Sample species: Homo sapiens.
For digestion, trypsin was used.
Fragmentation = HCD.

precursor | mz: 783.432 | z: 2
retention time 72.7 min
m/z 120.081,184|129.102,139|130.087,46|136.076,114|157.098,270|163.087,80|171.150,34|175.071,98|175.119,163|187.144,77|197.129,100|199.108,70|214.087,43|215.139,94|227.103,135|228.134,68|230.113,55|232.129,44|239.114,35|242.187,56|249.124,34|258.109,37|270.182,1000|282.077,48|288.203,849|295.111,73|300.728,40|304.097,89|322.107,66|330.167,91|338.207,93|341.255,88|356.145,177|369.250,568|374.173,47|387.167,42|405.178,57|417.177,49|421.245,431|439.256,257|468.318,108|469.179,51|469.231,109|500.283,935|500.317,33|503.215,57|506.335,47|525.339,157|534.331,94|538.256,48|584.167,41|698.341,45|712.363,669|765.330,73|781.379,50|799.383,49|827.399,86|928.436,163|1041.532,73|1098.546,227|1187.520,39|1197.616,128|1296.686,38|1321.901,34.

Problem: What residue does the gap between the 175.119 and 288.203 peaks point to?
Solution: Measured gap 113.084 versus residue mass 113.084: a match to leucine or isoleucine (L/I).

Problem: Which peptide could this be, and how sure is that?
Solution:
* [Carbamyl]-LLVVGITDPDPDIR 0.99

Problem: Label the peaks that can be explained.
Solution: 270.182 b2+, 500.283 y4+, 288.203 y2+, 712.363 y6+, 369.250 b3+, 157.098 b1+, 1098.546 y10+, 928.436 y8+, 175.119 y1+, 525.339 b5+, 129.102 a1+, 1197.616 y11+, 468.318 b4+, 197.129 IT-H2O internal, 215.139 IT internal, 330.167 ITD internal, 341.255 a3+, 187.144 IT-CO internal, 1041.532 y9+, 242.187 a2+, 1296.686 y12+

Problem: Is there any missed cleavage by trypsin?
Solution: Zero missed sites.

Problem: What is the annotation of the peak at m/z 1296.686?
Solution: Peak m/z 1296.686 -> y12+: the last 12 residues (VVGITDPDPDIR), charge 1+.

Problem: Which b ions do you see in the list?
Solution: b1, b2, b3, b4 and b5.